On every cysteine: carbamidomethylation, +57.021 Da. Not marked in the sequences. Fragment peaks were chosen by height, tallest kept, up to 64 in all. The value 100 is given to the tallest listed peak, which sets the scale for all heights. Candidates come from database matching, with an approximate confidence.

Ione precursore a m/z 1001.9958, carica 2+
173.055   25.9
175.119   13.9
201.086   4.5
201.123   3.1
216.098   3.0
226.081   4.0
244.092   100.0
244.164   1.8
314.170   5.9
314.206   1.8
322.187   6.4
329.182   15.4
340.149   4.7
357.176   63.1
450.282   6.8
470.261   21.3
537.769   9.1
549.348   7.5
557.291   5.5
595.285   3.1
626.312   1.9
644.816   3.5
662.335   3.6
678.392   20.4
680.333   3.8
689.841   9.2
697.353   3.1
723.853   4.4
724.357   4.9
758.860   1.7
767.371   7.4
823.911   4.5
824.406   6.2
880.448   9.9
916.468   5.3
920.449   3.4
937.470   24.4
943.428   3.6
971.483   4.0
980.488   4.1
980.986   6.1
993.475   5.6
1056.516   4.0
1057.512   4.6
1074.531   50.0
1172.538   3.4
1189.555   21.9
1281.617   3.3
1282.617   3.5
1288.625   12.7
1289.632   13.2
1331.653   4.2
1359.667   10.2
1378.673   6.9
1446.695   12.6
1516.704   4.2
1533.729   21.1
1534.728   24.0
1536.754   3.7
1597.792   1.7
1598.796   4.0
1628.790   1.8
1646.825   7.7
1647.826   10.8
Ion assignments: 175.119 y1, 322.187 y2, 450.282 y3, 549.348 y4, 678.392 y5, 880.448 y7, 937.470 y8, 1074.531 y9, 537.769 y9^2+, 1189.555 y10, 595.285 y10^2+, 1288.625 y11, 644.816 y11^2+, 1359.667 y12, 680.333 y12^2+, 1446.695 y13, 723.853 y13^2+, 1533.729 y14, 767.371 y14^2+, 1646.825 y15, 823.911 y15^2+, 173.055 b1, 244.092 b2, 357.176 b3, 470.261 b4, 557.291 b5, 920.449 y8-NH3, 1056.516 y9-H2O, 1057.512 y9-NH3, 1172.538 y10-NH3, 1516.704 y14-NH3, 758.860 y14-NH3^2+, 1628.790 y15-H2O, 226.081 b2-H2O, 626.312 b6-H2O, 697.353 b7-H2O, 216.098 a2, 329.182 a3, 993.475 precursor-NH3^2+, 201.123 internal LS, 314.206 internal LLS, 724.357 y13^2+ isotope, 824.406 y15^2+ isotope, 1289.632 y11 isotope, 1534.728 y14 isotope, 1647.826 y15 isotope
Sequence: [+43.0058]-EALLSSAVDHGSDEVKFR
Match probability: 0.99
Modifications: carbamylation on the N-terminus
Explained intensity: 88%
Cleavages seen: 16 of 17
Protein match: T-complex protein 1 subunit beta (CCT2, P78371)

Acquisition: Species sampled: Homo sapiens. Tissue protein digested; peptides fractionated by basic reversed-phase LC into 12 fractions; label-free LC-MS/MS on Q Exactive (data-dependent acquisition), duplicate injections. Conditions of this sample: material: lung tissue; clinical group: lung squamous cell carcinoma tumor; method: label-free LC-MS/MS, Q Exactive, basic reversed-phase fractionation; fraction: bRPLC fraction 11. Proteins were digested with trypsin. Tandem mass spectra were obtained by HCD.